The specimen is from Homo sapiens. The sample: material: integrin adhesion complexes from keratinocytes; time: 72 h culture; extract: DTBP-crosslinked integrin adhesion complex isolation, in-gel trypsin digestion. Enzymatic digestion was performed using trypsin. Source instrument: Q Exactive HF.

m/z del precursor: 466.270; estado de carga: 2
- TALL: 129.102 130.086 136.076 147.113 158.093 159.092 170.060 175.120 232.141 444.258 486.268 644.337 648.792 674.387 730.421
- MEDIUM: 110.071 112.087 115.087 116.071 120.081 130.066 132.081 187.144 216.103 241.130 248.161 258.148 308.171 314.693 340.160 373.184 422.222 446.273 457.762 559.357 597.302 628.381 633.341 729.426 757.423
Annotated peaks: y1 (175.12), y4 (446.27), y5 (559.36), y6 (674.39), b3 (373.18), b4 (486.27), b6 (644.34), b7 (757.42), y1-NH3 (158.09), b2-NH3 (241.13), a7 (729.43), precursor-NH3^2 (457.76), imm R-NH3 (112.09)
Sequence: TRDITGLR (confidence 99%)
PTMs: none; Chemical formula: C38H70N14O13; Monoisotopic mass: 930.5247 Da; Cleavages seen: 5 of 7; Protein match: Tenascin (TNC, P24821); Taxon: Homo sapiens; Order not shown by the fragments: T1-R2, T5-G6